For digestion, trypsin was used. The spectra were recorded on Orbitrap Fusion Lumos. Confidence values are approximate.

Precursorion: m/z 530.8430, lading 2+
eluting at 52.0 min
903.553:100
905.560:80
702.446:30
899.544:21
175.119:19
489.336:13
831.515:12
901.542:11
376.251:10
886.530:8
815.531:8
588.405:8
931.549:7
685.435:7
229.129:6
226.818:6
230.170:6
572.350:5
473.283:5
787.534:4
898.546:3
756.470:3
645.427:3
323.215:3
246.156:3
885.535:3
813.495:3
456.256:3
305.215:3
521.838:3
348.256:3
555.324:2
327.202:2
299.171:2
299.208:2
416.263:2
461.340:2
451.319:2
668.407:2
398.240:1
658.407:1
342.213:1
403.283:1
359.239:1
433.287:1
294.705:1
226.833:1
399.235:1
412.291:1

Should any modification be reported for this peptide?
Yes. Modification entry: a TMTpro tag on the N-terminus.

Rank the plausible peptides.
- [TMTpro]-AIVGGIAR [very high]

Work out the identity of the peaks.
175.119 -> y1 | 229.129 -> y2-NH3 | 246.156 -> y2 | 299.171 -> GGIA internal | 305.215 -> intact tag | 327.202 -> IVGG internal | 342.213 -> y3-NH3 | 348.256 -> a1 | 359.239 -> y3 | 376.251 -> b1 | 399.235 -> y4-NH3 | 416.263 -> y4 | 456.256 -> y5-NH3 | 461.340 -> a2 | 473.283 -> y5 | 489.336 -> b2 | 521.838 -> prec-H2O++ | 555.324 -> y6-NH3 | 572.350 -> y6 | 588.405 -> b3 | 645.427 -> b4 | 668.407 -> y7-NH3 | 685.435 -> y7 | 702.446 -> b5 | 787.534 -> a6 | 815.531 -> b6

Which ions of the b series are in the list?
b1, b2, b3, b4, b5 and b6.

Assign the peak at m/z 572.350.
The peak at m/z 572.350 comes from y6, that is, the last 6 residues (VGGIAR), charge 1+.

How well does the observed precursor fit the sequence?
theoretical_mz=530.8435; error=-1.0 ppm.

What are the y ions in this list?
y1, y2, y3, y4, y5, y6 and y7.